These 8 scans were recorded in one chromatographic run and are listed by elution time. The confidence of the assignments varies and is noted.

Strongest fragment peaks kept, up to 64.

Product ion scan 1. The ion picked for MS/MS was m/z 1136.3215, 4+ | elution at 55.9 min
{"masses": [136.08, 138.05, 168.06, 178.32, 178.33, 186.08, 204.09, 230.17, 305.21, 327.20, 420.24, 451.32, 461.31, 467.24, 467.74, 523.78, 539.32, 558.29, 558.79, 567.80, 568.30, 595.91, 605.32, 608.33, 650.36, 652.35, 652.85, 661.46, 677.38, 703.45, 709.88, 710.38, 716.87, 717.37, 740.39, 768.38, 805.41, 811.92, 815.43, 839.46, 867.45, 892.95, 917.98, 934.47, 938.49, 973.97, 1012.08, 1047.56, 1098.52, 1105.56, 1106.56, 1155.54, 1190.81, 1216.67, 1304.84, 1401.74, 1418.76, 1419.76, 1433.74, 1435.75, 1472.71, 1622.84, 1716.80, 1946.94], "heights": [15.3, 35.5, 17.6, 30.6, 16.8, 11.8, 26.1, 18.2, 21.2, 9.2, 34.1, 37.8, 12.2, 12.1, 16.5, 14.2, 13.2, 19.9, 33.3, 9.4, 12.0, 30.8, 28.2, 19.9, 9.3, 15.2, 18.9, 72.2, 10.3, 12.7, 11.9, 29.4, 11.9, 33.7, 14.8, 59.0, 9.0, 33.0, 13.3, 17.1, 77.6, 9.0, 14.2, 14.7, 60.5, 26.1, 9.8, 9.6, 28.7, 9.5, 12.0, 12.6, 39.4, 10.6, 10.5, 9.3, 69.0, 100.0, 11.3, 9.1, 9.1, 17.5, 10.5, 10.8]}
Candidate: [TMTpro]-N[Deamidated]GQYVAC[Carbamidomethyl]GSNC[Carbamidomethyl]GVVNIYNQDSC[Carbamidomethyl]LQETNPK[TMTpro]PIK[TMTpro] picked at isotope +1
Posterior probability: 0.90
Also possible: none
Modified residues: a TMTpro tag on the N-terminus, deamidation on N1, carbamidomethylation on C7, carbamidomethylation on C11, carbamidomethylation on C22, a TMTpro tag on K29 and a TMTpro tag on K32
Fragment annotation: [(136.08, "immonium Y"), (305.21, "tag ion"), (327.20, "VNI internal"), (420.24, "b1"), (451.32, "y1"), (595.91, "y5 2+"), (605.32, "b3"), (661.46, "y3"), (703.45, "y7 2+"), (740.39, "a4"), (768.38, "b4"), (839.46, "a5"), (867.45, "b5"), (938.49, "b6"), (1012.08, "y12 2+"), (1098.52, "b7"), (1155.54, "b8"), (1190.81, "y5"), (1304.84, "y6")]

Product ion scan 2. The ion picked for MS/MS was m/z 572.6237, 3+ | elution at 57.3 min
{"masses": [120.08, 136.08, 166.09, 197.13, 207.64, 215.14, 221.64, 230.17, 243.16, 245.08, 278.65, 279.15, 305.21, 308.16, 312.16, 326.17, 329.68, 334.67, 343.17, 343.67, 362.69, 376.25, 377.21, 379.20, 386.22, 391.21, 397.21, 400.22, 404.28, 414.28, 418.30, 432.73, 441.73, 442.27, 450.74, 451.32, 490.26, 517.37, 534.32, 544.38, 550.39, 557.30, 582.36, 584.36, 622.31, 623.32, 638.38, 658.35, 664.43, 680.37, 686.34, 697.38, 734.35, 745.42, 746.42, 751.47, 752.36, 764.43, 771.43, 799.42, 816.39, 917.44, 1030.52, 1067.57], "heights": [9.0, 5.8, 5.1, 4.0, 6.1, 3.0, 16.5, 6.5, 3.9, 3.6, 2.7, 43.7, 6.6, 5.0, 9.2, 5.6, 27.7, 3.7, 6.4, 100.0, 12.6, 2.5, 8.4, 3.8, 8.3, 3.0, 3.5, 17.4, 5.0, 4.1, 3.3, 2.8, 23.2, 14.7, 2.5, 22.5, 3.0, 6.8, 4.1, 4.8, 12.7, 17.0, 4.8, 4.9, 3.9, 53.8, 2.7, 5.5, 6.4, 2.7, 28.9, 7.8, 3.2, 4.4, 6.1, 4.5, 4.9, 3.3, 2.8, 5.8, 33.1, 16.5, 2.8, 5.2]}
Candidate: no peptide assigned

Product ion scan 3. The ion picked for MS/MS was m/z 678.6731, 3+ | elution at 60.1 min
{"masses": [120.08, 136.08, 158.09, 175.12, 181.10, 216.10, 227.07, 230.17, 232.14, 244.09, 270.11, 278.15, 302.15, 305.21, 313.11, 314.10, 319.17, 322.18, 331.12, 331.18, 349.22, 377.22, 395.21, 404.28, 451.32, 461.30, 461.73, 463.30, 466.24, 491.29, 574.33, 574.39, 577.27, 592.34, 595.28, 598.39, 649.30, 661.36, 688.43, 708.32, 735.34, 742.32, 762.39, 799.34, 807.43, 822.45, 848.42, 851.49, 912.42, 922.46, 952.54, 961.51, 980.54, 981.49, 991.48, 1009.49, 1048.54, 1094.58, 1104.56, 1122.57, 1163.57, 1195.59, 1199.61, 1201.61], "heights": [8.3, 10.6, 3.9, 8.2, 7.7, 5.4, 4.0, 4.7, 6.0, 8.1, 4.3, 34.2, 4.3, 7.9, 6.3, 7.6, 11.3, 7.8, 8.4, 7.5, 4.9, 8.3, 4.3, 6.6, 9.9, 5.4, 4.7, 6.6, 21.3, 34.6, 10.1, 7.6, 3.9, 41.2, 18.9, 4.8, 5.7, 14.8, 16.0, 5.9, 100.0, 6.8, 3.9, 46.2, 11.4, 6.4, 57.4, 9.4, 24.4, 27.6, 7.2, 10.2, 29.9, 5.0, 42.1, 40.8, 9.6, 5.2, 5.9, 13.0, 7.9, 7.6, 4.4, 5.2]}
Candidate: [TMTpro]-WTSQDSLLGM[Oxidation]EFSGR
Posterior probability: 0.90
Also possible: none
Modified residues: a TMTpro tag on the N-terminus and oxidation on M10
Fragment annotation: [(120.08, "immonium F"), (158.09, "y1-NH3"), (175.12, "y1"), (216.10, "SQ internal"), (232.14, "y2"), (244.09, "QD internal"), (302.15, "y3-NH3"), (305.21, "tag ion"), (313.11, "SQD-H2O internal"), (319.17, "y3"), (331.12, "SQD internal"), (463.30, "a1"), (466.24, "y4"), (491.29, "b1"), (574.33, "b2-H2O"), (577.27, "y5-H2O"), (592.34, "b2"), (595.28, "y5"), (661.36, "b3-H2O"), (735.34, "y7-CH4SO"), (742.32, "y6"), (799.34, "y7"), (807.43, "b4"), (848.42, "y8-CH4SO"), (912.42, "y8"), (922.46, "b5"), (961.51, "y9-CH4SO"), (981.49, "a6"), (991.48, "b6-H2O"), (1009.49, "b6"), (1048.54, "y10-CH4SO"), (1094.58, "a7"), (1104.56, "b7-H2O"), (1122.57, "b7"), (1163.57, "y11-CH4SO")]

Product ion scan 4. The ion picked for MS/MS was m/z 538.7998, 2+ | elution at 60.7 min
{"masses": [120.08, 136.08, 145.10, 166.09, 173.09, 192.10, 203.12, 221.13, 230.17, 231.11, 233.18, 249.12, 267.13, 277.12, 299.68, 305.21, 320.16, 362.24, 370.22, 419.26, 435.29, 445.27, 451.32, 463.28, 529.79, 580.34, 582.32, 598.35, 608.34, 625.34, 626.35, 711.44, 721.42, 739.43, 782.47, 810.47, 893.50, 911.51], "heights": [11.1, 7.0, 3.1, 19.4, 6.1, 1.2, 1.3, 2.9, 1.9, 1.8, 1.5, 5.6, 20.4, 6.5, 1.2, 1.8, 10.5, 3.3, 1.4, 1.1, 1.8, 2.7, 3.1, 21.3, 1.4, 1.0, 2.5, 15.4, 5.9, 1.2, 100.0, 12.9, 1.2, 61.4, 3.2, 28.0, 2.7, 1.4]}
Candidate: [TMTpro]-GTYLATF
Posterior probability: 0.99
Also possible: none
Modified residues: a TMTpro tag on the N-terminus
Cleavage: one end was not made by the enzyme
Fragment annotation: [(120.08, "immonium F"), (136.08, "immonium Y"), (145.10, "AT-CO internal"), (166.09, "y1"), (173.09, "AT internal"), (249.12, "y2-H2O"), (267.13, "y2"), (305.21, "tag ion"), (320.16, "y3-H2O"), (362.24, "b1"), (435.29, "a2"), (445.27, "b2-H2O"), (463.28, "b2"), (529.79, "p-H2O 2+"), (598.35, "a3"), (608.34, "b3-H2O"), (626.35, "b3"), (711.44, "a4"), (721.42, "b4-H2O"), (739.43, "b4"), (782.47, "a5"), (810.47, "b5"), (893.50, "b6-H2O"), (911.51, "b6")]

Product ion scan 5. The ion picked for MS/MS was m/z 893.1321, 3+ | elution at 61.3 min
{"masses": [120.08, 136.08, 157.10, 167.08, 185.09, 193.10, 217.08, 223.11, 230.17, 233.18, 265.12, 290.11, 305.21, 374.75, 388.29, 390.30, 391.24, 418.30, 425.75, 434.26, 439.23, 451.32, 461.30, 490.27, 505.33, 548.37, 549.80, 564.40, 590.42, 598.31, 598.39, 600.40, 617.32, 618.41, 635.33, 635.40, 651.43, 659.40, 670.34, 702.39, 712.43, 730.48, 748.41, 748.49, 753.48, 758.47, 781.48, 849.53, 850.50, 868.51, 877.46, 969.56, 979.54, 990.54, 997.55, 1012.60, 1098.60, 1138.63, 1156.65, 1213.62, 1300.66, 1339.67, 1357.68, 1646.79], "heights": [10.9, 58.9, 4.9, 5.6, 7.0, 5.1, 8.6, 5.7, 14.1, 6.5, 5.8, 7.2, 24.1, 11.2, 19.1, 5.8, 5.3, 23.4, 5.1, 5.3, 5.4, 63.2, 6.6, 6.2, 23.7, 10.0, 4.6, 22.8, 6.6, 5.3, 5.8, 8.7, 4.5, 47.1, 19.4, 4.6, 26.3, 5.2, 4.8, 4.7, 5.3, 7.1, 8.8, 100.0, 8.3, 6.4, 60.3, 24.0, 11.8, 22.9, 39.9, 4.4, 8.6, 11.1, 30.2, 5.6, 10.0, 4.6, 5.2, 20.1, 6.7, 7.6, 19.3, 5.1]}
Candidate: [TMTpro]-LSLYSETDSGYGSYTPSLK[TMTpro] picked at isotope +1
Posterior probability: 0.99
Also possible: none
Modified residues: a TMTpro tag on the N-terminus and a TMTpro tag on K19
Fragment annotation: [(136.08, "immonium Y"), (157.10, "PS-CO internal"), (167.08, "PS-H2O internal"), (185.09, "PS internal"), (217.08, "SE internal"), (265.12, "YT internal"), (305.21, "tag ion"), (374.75, "y4 2+"), (390.30, "a1"), (418.30, "b1"), (451.32, "y1"), (505.33, "b2"), (564.40, "y2"), (590.42, "a3"), (600.40, "b3-H2O"), (618.41, "b3"), (651.43, "y3"), (730.48, "y4-H2O"), (748.49, "y4"), (753.48, "a4"), (781.48, "b4"), (849.53, "y5"), (850.50, "b5-H2O"), (868.51, "b5"), (969.56, "a6"), (979.54, "b6-H2O"), (997.55, "b6"), (1012.60, "y6"), (1098.60, "b7"), (1156.65, "y8"), (1213.62, "b8"), (1300.66, "b9"), (1339.67, "b10-H2O"), (1357.68, "b10"), (1646.79, "b13-H2O")]

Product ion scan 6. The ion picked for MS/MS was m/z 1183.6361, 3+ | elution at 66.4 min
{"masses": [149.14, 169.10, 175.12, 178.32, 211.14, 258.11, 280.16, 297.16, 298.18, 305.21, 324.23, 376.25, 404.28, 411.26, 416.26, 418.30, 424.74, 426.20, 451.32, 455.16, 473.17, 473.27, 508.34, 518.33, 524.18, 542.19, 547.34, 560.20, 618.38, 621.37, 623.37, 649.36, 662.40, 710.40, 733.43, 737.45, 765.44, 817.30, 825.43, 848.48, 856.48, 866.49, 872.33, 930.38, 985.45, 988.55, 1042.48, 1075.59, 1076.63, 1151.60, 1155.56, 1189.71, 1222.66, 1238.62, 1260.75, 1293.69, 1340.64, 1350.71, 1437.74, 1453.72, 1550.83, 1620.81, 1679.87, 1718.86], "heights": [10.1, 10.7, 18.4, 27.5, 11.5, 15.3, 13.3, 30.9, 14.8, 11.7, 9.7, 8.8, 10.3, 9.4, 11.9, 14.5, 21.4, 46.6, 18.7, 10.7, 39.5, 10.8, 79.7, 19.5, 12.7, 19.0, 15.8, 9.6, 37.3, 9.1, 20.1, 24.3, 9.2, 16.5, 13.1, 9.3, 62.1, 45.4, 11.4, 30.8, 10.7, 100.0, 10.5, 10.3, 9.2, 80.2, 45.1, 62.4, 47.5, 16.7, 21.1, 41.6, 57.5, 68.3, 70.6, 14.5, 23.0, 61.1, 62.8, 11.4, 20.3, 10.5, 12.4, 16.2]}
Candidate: [TMTpro]-IEAFTPLLAPAQEPVTLLGQIGC[Carbamidomethyl]DSN[Deamidated]GK[TMTpro]
Posterior probability: 0.99
Also possible: none
Modified residues: a TMTpro tag on the N-terminus, carbamidomethylation on C23, deamidation on N26 and a TMTpro tag on K28
Fragment annotation: [(169.10, "AP internal"), (211.14, "PL internal"), (258.11, "QE internal"), (280.16, "PVT-H2O internal"), (297.16, "PAQ internal"), (298.18, "PVT internal"), (305.21, "tag ion"), (324.23, "PLL internal"), (411.26, "PVTL internal"), (418.30, "b1"), (426.20, "PAQE internal"), (451.32, "y1"), (508.34, "y2"), (547.34, "b2"), (618.38, "b3"), (623.37, "y3"), (710.40, "y4"), (737.45, "a4"), (765.44, "b4"), (825.43, "y5"), (848.48, "b5-H2O"), (866.49, "b5"), (985.45, "y6"), (1042.48, "y7"), (1076.63, "b7"), (1155.56, "y8"), (1189.71, "b8"), (1260.75, "b9"), (1293.69, "y22 2+"), (1340.64, "y10"), (1453.72, "y11")]

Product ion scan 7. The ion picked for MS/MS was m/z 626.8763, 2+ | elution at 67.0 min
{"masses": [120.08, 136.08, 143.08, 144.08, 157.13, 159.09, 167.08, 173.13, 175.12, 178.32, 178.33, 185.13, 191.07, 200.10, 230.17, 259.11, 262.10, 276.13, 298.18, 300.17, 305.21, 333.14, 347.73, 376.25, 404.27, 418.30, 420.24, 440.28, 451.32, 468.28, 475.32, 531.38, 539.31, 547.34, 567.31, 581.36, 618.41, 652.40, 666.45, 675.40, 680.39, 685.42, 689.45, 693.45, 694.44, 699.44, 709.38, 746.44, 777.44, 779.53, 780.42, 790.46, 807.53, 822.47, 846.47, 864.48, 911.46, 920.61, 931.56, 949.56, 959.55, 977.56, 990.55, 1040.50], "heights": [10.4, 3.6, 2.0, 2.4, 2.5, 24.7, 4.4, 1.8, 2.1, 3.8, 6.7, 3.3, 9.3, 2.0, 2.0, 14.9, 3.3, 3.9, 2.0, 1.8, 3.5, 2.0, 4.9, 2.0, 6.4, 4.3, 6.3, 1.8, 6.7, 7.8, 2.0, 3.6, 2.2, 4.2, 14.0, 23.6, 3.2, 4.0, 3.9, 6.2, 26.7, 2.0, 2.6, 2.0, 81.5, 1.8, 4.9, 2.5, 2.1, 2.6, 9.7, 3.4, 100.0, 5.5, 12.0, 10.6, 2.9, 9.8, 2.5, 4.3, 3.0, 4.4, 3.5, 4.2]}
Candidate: [TMTpro]-YLLLLAAGD
Posterior probability: 0.99
Also possible: none
Modified residues: a TMTpro tag on the N-terminus
Cleavage: one end was not made by the enzyme
Fragment annotation: [(136.08, "immonium Y"), (143.08, "AA internal"), (157.13, "LA-CO internal"), (185.13, "LA internal"), (191.07, "y2"), (200.10, "AAG internal"), (262.10, "y3"), (305.21, "tag ion"), (333.14, "y4"), (440.28, "a1"), (468.28, "b1"), (581.36, "b2"), (666.45, "a3"), (694.44, "b3"), (779.53, "a4"), (807.53, "b4"), (920.61, "b5")]

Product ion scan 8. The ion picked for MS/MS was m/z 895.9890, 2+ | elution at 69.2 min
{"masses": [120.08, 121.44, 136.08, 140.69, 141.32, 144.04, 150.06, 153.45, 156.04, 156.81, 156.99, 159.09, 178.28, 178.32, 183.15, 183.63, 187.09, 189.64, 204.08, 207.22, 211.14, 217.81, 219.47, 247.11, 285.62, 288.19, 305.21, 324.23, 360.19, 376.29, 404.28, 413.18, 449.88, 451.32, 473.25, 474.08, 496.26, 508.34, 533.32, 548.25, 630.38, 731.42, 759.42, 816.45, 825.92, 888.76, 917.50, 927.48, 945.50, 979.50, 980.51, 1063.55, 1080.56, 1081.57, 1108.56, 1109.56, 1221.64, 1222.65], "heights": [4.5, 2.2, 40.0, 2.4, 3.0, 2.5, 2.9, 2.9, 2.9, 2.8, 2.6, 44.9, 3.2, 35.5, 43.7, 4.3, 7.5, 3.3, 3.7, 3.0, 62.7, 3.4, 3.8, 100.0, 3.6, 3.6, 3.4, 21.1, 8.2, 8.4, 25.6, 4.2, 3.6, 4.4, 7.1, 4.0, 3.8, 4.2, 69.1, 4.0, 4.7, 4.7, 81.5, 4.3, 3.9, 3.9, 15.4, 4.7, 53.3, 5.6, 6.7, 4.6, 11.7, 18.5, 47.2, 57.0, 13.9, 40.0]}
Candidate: [TMTpro]-VEPEWYIPIIPM
Posterior probability: 0.99
Also possible: none
Modified residues: a TMTpro tag on the N-terminus
Cleavage: one end was not made by the enzyme
Fragment annotation: [(136.08, "immonium Y"), (150.06, "y1"), (159.09, "immonium W"), (183.15, "IP-CO internal"), (211.14, "IP internal"), (247.11, "y2"), (305.21, "tag ion"), (324.23, "IPI internal"), (360.19, "y3"), (376.29, "a1"), (404.28, "b1"), (413.18, "PEW internal"), (533.32, "b2"), (630.38, "b3"), (731.42, "a4"), (759.42, "b4"), (917.50, "a5"), (927.48, "b5-H2O"), (945.50, "b5"), (1080.56, "a6"), (1108.56, "b6"), (1109.56, "b6 isotope"), (1221.64, "b7")]

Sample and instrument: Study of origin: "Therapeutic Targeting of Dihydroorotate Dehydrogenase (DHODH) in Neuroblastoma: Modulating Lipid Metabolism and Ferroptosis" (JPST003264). The sample material stems from Homo sapiens. The proteins had been digested by trypsin. Peptides were fragmented with HCD and the spectra were recorded on Orbitrap Fusion Lumos.